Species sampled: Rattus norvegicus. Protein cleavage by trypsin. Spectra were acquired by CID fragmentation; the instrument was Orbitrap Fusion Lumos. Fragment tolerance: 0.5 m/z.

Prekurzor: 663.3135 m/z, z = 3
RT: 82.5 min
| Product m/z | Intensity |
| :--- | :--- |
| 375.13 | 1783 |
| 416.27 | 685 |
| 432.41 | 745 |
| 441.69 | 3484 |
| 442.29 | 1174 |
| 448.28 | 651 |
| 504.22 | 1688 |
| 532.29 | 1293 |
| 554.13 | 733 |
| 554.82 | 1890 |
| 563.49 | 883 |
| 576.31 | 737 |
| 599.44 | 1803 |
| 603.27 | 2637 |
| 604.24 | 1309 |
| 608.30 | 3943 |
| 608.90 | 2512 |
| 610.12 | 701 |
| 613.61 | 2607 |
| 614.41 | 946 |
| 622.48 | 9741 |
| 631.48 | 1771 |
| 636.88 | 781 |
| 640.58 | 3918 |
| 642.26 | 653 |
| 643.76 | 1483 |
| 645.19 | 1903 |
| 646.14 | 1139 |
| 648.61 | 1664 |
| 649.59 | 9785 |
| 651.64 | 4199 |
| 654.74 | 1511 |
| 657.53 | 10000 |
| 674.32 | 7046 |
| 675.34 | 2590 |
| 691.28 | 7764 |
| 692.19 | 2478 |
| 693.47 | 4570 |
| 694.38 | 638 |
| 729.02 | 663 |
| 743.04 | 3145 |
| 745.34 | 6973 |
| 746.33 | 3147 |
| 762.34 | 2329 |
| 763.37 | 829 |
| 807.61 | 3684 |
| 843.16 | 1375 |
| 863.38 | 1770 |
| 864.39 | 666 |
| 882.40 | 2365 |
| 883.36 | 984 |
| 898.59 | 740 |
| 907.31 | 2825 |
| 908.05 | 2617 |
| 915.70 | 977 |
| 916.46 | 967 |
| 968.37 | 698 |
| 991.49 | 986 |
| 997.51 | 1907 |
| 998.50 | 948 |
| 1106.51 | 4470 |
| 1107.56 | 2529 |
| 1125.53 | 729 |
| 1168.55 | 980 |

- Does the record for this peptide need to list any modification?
  Yes, a TMT 6/10/11-plex tag on the N-terminus.

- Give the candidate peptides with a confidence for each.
  [TMT6plex]-SMQDATQDHAAVEAER, 99%

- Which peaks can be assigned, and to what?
  375.13 y3; 441.69 y8++; 448.28 b2; 504.22 y4; 563.49 y10++; 576.31 b3; 603.27 y5; 604.24 y5 13C; 622.48 b9++; 649.59 y12++; 674.32 y6; 675.34 y6 13C; 691.28 b4; 692.19 b4 13C; 693.47 b11++; 743.04 b12++; 745.34 y7; 746.33 y7 13C; 762.34 b5; 763.37 b5 13C; 807.61 b13++; 843.16 b14++; 863.38 b6; 882.40 y8; 883.36 y8 13C; 898.59 b15-H2O++; 907.31 b15++; 991.49 b7; 997.51 y9; 998.50 y9 13C; 1106.51 b8; 1107.56 b8 13C; 1125.53 y10